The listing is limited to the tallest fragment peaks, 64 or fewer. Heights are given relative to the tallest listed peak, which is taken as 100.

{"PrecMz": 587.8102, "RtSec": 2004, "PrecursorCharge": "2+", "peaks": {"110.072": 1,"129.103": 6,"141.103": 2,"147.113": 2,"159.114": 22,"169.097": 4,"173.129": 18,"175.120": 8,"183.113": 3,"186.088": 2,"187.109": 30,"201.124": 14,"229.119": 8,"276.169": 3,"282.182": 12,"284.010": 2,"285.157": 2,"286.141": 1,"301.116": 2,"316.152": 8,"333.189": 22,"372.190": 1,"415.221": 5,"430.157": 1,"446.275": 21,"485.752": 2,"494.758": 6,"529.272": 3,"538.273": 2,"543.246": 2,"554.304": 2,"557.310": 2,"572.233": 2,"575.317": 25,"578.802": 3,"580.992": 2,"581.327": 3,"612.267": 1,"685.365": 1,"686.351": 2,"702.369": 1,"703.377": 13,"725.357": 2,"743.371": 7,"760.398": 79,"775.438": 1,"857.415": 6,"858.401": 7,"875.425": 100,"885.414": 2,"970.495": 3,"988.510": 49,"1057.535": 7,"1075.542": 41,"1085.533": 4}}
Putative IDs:
1. VSLDGQELGTR [high, 99%]
Formula: C48H83N15O19
Theoretical neutral mass: 1173.5990 Da
Mass error: +5.9 ppm
Cleavages seen: 10 of 10
Stretches of unproven order: none
What each peak is: a2+ at 159.114, b2-H2O+ at 169.097, int(SL-CO) at 173.129, y1+ at 175.120, int(SL-H2O) at 183.113, int(GQ) at 186.088, b2+ at 187.109, int(SL) at 201.124, int(LD) at 229.119, y2+ at 276.169, b3-H2O+ at 282.182, int(LDG) at 286.141, int(DGQ) at 301.116, int(SLD) at 316.152, y3+ at 333.189, y7-NH3++ at 372.190, b4+ at 415.221, int(DGQE) at 430.157, y4+ at 446.275, y9-H2O++ at 485.752, y9++ at 494.758, y10-H2O++ at 529.272, y10++ at 538.273, y5-H2O+ at 557.310, y5+ at 575.317, precursor-H2O++ at 578.802, y6-H2O+ at 685.365, y6-NH3+ at 686.351, y6+ at 703.377, y7-NH3+ at 743.371, y7+ at 760.398, y8-H2O+ at 857.415, y8-NH3+ at 858.401, y8+ at 875.425, y9-H2O+ at 970.495, y9+ at 988.510, y10-H2O+ at 1057.535, y10+ at 1075.542

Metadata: The sample analysed here came from Homo sapiens. The experiment used HCD for fragmentation.